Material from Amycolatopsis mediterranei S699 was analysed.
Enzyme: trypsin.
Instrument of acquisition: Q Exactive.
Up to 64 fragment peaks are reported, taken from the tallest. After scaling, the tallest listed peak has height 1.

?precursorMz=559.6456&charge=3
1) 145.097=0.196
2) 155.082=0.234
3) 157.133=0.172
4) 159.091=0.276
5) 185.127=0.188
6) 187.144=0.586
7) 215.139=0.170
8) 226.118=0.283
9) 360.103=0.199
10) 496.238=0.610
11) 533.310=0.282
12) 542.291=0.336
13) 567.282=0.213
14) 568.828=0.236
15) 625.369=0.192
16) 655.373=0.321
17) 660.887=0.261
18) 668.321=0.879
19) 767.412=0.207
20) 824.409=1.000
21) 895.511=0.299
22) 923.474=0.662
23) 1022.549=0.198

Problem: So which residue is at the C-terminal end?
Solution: Lysine, K.

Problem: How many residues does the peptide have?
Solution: Residues: 16.

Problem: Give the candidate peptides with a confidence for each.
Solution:
1. TLVNNLVVGVTAGYEK 0.99

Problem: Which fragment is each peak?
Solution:
187.144	a2
215.139	b2
496.238	y4
542.291	b5
567.282	y5
655.373	b6
668.321	y6
824.409	y8
923.474	y9
1022.549	y10

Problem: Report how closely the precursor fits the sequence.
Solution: Since the calculated m/z is 559.6454, the error works out to +0.3 ppm.

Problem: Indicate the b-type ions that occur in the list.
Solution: b2, b5 and b6.